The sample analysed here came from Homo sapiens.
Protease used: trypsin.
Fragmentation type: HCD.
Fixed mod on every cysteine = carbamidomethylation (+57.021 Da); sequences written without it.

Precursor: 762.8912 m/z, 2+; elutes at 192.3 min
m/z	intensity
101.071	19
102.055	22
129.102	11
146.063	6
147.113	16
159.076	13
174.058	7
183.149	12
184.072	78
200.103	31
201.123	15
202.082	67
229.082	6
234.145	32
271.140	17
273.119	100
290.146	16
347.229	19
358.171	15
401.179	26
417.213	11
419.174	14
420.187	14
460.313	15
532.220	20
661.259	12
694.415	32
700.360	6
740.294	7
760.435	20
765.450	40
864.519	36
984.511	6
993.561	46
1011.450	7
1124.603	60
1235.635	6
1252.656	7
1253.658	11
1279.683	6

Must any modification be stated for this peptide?
Yes. Modification(s): carbamylation on the N-terminus.

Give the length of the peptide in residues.
Its length is 14 residues.

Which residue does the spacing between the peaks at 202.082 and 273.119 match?
The interval measures 71.037 and matches alanine (A), residue mass 71.037.

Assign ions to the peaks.
  273.119 b3
  184.072 b2-H2O
  202.082 b2
  1124.603 y10
  993.561 y9
  765.450 y7
  864.519 y8
  694.415 y6
  234.145 y2
  200.103 internal-AQ
  401.179 b4
  102.055 immonium E
  532.220 b5
  347.229 y3
  101.071 immonium Q
  271.140 internal-AAQ
  147.113 y1
  201.123 internal-LS
  460.313 y4
  159.076 internal-AS
  661.259 b6
  129.102 y1-H2O
  1252.656 y11
  1235.635 y11-NH3

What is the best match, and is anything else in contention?
(carb)-SAAQMEVASFLLSK
Conf.: 99%